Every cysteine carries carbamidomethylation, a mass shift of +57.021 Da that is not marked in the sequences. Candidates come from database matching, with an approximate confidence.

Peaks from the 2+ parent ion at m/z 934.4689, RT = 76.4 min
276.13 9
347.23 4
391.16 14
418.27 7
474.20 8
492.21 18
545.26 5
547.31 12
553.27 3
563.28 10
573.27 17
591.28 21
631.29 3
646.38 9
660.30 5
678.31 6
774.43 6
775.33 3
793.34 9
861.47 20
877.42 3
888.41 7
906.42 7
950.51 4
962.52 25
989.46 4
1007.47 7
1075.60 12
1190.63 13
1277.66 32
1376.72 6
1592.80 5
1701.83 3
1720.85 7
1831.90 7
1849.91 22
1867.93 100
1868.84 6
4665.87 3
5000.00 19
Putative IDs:
- FQDTVSDLTSQVEALSK 99%
Chemical formula: C80H130N20O31 | Calculated monoisotopic mass: 1866.9211 Da | Intensity explained: 83% | Bonds covered: 14 of 16 | Stretches of unproven order: L15-K17
Matched peaks:
276.13 9 b2
347.23 4 y3
391.16 14 b3
418.27 7 y4
474.20 8 b4-H2O
492.21 18 b4
545.26 5 ?
547.31 12 y5
553.27 3 ?
563.28 10 a5
573.27 17 b5-H2O
591.28 21 b5
631.29 3 ?
646.38 9 y6
660.30 5 b6-H2O
678.31 6 b6
774.43 6 y7
775.33 3 b7-H2O
793.34 9 b7
861.47 20 y8
877.42 3 ?
888.41 7 b8-H2O
906.42 7 b8
950.51 4 ?
962.52 25 y9
989.46 4 b9-H2O
1007.47 7 b9
1075.60 12 y10
1190.63 13 y11
1277.66 32 y12
1376.72 6 y13
1592.80 5 y15
1701.83 3 ?
1720.85 7 y16
1831.90 7 ?
1849.91 22 ?
1867.93 100 p
1868.84 6 ?
4665.87 3 ?
5000.00 19 ?

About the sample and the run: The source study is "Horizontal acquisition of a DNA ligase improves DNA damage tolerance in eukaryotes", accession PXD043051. Material from Adineta vaga was analysed. Experimental condition: material: whole animal soluble protein extract. Digestion: trypsin. The spectra were recorded on timsTOF Pro.